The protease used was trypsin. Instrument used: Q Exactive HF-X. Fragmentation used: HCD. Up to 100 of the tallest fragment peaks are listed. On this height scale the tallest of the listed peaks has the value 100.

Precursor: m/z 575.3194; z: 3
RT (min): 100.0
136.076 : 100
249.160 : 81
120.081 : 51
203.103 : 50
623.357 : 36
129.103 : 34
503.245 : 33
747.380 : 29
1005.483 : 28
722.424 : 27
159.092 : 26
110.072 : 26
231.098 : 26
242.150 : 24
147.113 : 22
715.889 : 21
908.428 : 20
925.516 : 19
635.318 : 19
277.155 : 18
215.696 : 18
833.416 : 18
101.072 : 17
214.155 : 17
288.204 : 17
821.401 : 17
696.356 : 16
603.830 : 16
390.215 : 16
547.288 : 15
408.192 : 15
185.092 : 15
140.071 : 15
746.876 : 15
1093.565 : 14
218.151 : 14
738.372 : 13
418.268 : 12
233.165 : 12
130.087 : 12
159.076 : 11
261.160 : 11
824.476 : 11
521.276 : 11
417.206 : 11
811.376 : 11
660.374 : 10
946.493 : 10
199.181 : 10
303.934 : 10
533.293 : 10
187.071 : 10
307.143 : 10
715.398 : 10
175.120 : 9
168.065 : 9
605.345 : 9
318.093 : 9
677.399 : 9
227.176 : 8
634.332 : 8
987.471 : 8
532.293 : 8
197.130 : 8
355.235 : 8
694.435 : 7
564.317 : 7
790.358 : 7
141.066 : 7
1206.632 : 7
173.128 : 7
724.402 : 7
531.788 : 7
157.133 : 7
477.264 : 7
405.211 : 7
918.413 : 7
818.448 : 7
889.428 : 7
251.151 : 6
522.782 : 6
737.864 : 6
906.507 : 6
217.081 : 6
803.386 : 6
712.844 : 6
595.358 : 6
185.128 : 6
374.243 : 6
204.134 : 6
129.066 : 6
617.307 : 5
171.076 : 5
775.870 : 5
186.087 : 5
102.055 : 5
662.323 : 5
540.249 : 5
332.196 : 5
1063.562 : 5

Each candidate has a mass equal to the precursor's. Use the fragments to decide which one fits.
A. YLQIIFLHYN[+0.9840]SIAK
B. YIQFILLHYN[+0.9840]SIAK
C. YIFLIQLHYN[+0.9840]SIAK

Choose A, YLQIIFLHYN[+0.9840]SIAK. Matched b and y ion counts: 15 for A, 12 for B and 10 for C.

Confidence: 0.99
Peak labels: Y immonium = 136.076, a2 = 249.160, F immonium = 120.081, y1-18 = 129.103, H immonium = 110.072, y1 = 147.113, y12-17^2 = 715.889, b2 = 277.155, y7 = 833.416, Q immonium = 101.072, y6 = 696.356, y10^2 = 603.830, y9^2 = 547.288, y9 = 1093.565, y2 = 218.151, y4 = 418.268, y1-17 = 130.087, y7^2 = 417.206, y11^2 = 660.374, y8 = 946.493, y5 = 533.293, y12-18^2 = 715.398, LQI internal = 355.235, y12^2 = 724.402, b3 = 405.211, IIF internal = 374.243